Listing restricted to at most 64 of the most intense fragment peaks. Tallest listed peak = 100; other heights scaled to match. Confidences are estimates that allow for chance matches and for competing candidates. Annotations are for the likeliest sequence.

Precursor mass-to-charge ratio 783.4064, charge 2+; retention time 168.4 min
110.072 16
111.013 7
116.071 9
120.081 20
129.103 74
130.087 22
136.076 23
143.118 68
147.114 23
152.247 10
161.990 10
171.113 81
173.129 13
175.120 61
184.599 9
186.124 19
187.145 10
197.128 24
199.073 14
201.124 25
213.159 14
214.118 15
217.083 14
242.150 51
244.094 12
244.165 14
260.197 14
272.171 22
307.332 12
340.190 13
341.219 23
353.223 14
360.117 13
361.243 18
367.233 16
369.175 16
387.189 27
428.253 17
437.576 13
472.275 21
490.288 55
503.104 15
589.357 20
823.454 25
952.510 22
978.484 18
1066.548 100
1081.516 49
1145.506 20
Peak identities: {"y1-H2O": 129.103, "y1-NH3": 130.087, "imm. Y": 136.076, "a2": 143.118, "y1": 147.114, "b2": 171.113, "TD-H2O internal": 199.073, "TD internal": 217.083, "NE internal": 244.094, "a3": 244.165, "y2": 260.197, "y3": 361.243, "b4-H2O": 369.175, "b4": 387.189, "y4-H2O": 472.275, "y4": 490.288, "y5": 589.357, "y7": 823.454, "y8": 952.510, "y9": 1066.548}
Assignment: GLTDINEAYVETLK
Assignment confidence: very strong, 99%
Formula: C69H112N16O25
Bonds covered: 10 of 13
Protein: Cysteine protease ATG4B (ATG4B, Q9Y4P1)
Residues: 231-244
Species: Homo sapiens
Precursor neutral mass: 1564.798 Da

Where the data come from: The sample originates from Homo sapiens. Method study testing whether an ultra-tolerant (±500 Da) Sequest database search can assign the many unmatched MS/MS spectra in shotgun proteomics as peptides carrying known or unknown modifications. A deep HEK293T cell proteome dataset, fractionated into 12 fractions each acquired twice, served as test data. Sample details: strain: HEK293T; material: cells; method: Q Exactive, data-dependent MS/MS. Fragmentation = HCD.